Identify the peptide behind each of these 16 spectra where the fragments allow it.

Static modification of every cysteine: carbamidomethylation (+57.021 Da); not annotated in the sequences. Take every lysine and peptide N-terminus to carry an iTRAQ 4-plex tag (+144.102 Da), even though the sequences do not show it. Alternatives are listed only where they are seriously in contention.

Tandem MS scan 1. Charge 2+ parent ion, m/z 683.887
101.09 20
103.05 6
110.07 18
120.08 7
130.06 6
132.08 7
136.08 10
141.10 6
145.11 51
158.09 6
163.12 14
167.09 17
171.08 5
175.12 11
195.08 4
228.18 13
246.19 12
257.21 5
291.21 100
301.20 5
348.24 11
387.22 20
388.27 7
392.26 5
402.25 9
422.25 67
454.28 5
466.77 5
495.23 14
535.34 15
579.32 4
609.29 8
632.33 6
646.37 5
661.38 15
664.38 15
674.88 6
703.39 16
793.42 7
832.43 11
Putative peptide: SFARPELMK, low
Ion assignments: {"imm(F)": 120.08, "tag ion": 145.11, "y1": 291.21, "y2": 422.25, "y3": 535.34, "y4-H2O": 646.37, "y4": 664.38, "prec-H2O 2+": 674.88, "b5": 703.39, "b6": 832.43}

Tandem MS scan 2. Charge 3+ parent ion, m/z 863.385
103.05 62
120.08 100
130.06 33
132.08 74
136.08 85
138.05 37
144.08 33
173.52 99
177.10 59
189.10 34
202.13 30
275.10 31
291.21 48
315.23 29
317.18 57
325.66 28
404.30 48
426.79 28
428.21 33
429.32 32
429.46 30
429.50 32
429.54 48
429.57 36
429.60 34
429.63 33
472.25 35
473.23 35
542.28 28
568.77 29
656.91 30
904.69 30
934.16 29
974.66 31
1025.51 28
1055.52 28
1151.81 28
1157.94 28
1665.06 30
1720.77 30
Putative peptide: no reliable match

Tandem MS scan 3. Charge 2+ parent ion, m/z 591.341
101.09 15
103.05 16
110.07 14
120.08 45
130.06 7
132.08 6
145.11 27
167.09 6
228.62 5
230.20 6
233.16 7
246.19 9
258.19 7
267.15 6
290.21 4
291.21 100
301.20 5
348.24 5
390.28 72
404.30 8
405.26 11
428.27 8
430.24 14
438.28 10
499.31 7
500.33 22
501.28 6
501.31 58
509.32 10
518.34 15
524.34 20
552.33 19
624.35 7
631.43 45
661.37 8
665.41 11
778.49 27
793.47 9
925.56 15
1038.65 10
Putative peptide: unidentified

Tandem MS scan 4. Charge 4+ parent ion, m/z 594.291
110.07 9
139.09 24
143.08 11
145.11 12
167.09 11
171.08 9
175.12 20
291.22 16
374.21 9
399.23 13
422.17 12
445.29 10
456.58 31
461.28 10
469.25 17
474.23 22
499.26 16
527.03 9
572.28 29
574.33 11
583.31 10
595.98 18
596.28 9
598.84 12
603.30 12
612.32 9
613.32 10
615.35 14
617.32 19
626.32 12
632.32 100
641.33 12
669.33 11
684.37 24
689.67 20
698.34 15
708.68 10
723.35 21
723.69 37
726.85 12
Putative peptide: no peptide assigned

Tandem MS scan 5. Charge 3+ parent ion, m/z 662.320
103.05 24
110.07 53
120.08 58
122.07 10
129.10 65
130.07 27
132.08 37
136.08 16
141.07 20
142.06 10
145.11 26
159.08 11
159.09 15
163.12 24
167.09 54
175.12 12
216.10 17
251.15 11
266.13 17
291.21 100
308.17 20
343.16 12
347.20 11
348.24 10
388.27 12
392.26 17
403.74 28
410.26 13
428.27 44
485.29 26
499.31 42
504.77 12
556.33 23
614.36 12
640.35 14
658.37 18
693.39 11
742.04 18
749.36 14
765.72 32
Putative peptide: no reliable match

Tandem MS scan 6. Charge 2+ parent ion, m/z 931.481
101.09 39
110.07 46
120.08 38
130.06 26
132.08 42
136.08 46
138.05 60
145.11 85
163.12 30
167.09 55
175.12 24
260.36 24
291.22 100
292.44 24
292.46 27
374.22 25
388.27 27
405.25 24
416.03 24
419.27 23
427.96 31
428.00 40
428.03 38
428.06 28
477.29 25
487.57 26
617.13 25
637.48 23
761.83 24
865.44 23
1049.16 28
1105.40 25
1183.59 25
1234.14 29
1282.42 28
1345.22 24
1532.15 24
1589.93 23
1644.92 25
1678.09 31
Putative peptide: not identified

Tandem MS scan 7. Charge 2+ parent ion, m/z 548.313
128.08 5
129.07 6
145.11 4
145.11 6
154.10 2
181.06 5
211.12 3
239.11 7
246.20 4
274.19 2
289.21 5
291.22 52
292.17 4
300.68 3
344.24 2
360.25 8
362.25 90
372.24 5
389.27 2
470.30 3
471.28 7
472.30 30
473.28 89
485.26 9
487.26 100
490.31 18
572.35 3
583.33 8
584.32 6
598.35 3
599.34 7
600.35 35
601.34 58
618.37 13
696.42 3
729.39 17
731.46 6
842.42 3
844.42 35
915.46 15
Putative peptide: unidentified

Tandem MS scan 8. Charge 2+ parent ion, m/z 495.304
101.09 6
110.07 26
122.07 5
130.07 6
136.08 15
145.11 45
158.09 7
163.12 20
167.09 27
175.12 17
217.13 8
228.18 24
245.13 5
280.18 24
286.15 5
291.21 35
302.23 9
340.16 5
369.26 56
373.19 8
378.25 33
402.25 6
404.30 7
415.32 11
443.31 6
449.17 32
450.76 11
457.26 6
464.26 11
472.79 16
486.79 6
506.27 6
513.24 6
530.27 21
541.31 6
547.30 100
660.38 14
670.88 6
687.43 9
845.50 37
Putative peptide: unassigned

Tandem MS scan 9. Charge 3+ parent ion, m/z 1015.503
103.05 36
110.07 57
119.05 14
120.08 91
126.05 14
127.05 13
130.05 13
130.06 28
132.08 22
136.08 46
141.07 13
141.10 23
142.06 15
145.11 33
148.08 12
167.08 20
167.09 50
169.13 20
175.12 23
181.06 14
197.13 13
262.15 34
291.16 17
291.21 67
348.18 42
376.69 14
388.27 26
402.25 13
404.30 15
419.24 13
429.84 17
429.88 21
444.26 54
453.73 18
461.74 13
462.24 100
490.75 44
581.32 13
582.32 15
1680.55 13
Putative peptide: unassigned

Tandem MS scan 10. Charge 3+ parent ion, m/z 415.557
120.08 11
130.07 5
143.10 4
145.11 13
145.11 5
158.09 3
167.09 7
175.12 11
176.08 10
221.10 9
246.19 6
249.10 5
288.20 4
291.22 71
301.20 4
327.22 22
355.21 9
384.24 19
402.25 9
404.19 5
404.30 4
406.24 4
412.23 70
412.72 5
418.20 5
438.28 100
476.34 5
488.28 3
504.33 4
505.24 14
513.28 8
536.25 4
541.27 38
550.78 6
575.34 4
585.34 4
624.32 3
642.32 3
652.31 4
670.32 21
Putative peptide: FEDRFDK, low
Ion assignments: {"imm(F)": 120.08, "tag ion": 145.11, "y1": 291.22, "y4 2+": 355.21, "y2": 406.24, "y5 2+": 412.72, "b3": 536.25}

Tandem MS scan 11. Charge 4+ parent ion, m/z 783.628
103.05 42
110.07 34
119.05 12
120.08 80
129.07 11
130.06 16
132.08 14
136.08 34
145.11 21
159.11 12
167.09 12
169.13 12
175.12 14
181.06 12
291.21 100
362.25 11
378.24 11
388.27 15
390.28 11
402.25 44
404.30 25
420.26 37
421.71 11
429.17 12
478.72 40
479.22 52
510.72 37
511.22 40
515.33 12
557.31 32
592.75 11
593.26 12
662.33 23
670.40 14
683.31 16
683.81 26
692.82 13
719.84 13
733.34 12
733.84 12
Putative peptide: none found

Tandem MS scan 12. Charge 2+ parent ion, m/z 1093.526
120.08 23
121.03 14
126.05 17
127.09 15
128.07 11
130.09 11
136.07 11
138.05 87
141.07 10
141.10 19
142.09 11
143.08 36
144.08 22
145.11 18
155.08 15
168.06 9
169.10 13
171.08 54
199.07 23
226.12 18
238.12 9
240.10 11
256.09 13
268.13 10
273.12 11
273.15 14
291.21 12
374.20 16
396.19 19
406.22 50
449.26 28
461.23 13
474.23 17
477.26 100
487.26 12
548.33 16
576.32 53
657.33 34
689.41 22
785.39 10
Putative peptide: no confident match

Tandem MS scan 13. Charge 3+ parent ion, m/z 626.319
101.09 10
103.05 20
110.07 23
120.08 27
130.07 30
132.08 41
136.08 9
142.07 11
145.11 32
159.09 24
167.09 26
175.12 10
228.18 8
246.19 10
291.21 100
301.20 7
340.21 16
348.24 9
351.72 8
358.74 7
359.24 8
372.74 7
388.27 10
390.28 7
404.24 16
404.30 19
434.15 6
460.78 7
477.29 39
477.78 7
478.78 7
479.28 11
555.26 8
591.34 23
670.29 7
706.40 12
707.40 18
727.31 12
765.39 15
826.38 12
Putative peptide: unidentified

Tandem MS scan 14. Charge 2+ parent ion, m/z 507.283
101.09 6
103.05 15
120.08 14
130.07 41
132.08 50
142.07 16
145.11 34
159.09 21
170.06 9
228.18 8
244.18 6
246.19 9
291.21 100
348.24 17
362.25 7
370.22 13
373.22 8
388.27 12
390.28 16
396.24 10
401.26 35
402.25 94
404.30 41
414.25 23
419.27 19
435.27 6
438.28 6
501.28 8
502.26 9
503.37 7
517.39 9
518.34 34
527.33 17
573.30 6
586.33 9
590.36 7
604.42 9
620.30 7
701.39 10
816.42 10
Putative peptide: no peptide assigned

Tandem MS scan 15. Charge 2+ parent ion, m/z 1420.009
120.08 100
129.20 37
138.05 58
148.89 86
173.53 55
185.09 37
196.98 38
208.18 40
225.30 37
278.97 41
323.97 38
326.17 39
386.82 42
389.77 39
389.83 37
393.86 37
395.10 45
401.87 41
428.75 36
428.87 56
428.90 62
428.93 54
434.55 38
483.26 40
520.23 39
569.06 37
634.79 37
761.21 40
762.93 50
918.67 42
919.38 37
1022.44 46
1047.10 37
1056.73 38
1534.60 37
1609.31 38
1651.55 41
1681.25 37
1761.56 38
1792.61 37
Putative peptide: unknown

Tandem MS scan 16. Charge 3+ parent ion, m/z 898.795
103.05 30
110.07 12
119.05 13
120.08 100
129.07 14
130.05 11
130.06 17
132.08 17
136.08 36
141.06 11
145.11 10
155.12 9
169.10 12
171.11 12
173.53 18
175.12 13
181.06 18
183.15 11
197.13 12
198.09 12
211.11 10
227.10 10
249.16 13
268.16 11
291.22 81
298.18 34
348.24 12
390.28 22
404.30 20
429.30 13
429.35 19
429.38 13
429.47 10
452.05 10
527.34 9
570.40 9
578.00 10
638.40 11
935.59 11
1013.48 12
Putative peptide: no reliable match

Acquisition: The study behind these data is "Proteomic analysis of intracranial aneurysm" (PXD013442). The sample analysed here came from Homo sapiens. Recorded for this sample: material: brain vessel tissue; groups in itraq mix: control and three intracranial aneurysm subgroups (pooled). Peptides were produced with trypsin as the protease. Acquisition: HCD on LTQ Orbitrap.